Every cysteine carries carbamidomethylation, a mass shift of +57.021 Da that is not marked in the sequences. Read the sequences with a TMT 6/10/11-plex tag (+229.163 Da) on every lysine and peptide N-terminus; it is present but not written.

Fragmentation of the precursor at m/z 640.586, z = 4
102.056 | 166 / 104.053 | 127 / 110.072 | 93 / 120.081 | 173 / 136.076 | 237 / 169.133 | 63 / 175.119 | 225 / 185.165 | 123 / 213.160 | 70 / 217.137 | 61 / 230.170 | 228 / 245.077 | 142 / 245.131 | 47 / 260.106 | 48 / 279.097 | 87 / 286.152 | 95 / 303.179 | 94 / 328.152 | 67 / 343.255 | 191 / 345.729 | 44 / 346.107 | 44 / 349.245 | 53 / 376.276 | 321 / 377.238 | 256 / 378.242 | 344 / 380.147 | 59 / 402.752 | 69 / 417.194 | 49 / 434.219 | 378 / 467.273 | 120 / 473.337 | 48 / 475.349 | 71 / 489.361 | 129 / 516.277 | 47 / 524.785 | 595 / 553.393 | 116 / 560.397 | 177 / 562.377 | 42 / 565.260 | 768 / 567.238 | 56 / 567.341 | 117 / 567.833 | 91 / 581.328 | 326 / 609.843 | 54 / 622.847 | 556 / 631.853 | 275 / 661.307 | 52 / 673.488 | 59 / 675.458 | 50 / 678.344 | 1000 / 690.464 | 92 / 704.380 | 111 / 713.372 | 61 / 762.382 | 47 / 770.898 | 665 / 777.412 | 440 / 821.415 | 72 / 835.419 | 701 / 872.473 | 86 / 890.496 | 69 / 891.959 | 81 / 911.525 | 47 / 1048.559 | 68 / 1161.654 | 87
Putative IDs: {"IPIHNEDITYDELVLMMQR": "99%"}
Modifications: only the fixed ones | Formula: C110[13C]4H184N27[15N]O34S2 | Theoretical neutral mass: 2558.3076 Da | Bond coverage: 16 of 18 | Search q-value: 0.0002 | Precursor neutral mass: 2558.315 Da | Residues the ladder does not order: P2-I3, Y10-D11
Annotation: 102.056 (imm E); 104.053 (imm M); 110.072 (imm H); 136.076 (imm Y); 175.119 (y1+); 185.165 (internal LV-CO); 213.160 (internal LV); 217.137 (internal LM-CO); 230.170 (tag ion); 245.077 (internal ED); 245.131 (internal LM); 260.106 (internal MQ); 279.097 (internal YD); 286.152 (y2-NH3+); 303.179 (y2+); 343.255 (b1+); 345.729 (b4++); 380.147 (internal TYD); 402.752 (b5++); 417.194 (y3-NH3+); 434.219 (y3+); 467.273 (b6++); 516.277 (b7-NH3++); 524.785 (b7++); 553.393 (b3+); 565.260 (y4+); 581.328 (b8++); 622.847 (b9-H2O++); 631.853 (b9++); 678.344 (y5+); 704.380 (b10-H2O++); 762.382 (b11-NH3++); 770.898 (b11++); 777.412 (y6+); 835.419 (b12++); 890.496 (y7+); 891.959 (b13++); 1048.559 (b7+); 1161.654 (b8+)

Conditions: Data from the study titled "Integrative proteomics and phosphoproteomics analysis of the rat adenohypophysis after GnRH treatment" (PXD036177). Organism(s): Rattus norvegicus. Experimental condition: material: adenohypophysis; multiplexed conditions: negative control and GnRH (gonadorelin) treated. Proteins were cut into peptides with trypsin. Peptides were fragmented with HCD and the spectra were recorded on Q Exactive HF.